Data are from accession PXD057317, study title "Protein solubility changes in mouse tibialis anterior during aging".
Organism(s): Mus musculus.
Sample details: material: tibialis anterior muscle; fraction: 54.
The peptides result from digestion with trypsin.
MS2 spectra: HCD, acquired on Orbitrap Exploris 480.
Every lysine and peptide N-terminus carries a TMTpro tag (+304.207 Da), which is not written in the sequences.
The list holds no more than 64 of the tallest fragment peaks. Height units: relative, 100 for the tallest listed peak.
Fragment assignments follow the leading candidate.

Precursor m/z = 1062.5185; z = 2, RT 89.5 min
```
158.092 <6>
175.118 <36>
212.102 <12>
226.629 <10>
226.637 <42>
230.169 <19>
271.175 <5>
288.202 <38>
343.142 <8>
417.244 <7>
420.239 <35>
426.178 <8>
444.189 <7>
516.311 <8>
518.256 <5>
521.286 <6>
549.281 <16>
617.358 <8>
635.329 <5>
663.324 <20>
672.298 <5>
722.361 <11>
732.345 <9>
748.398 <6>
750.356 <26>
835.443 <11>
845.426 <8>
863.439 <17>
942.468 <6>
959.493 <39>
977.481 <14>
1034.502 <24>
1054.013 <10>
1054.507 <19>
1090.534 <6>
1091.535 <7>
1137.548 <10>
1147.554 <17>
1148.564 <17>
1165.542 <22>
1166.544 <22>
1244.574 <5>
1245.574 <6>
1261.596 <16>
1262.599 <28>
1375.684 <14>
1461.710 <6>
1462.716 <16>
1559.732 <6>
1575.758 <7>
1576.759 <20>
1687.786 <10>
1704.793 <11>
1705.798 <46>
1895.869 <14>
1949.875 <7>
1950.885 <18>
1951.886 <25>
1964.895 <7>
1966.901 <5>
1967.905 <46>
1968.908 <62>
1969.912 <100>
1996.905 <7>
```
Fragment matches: {"y1 +R": 175.118, "y2 +L": 288.202, "y3 +E": 417.244, "y4 +V": 516.311, "y5 +T": 617.358, "y6 +M": 748.398, "y8 +PN": 959.493, "y9 +M": 1090.534, "y10 +G": 1147.554, "y11 +N": 1261.596, "y13 +SI": 1461.710, "y14 +N": 1575.758, "y15 +E": 1704.793, "b1 +D": 420.239, "b2 +E": 549.281, "b3 +N": 663.324, "b4 +S": 750.356, "b5 +I": 863.439, "b6 +N": 977.481, "b7 +G": 1034.502, "b8 +M": 1165.542, "b9 +P": 1262.599, "y1-NH3": 158.092, "y2-NH3": 271.175, "y8-NH3": 942.468, "y13-H2O^2+": 722.361, "b4-H2O": 732.345, "b5-H2O": 845.426, "b9-H2O": 1244.574, "b9-NH3": 1245.574, "a2": 521.286, "a3": 635.329, "a5": 835.443, "a8": 1137.548, "precursor-NH3^2+": 1054.013, "int. PN": 212.102, "int. MPN": 343.142, "int. PNMT": 444.189, "int. PNMTVE": 672.298, "precursor-NH3^2+ isotope": 1054.507, "y9 isotope": 1091.535, "y10 isotope": 1148.564, "b8 isotope": 1166.544}
Plausible peptides:
1) DENSINGMPNMTVELR [99%]
Modified residues: only the fixed ones
Elemental formula: C81[13C]7H147N23[15N]2O31S2
Calculated monoisotopic mass: 2123.0312 Da
Matched intensity: 55%
Backbone bonds with an ion: 15 of 15
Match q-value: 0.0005
Measured neutral mass: 2123.022 Da
Order taken from the database: none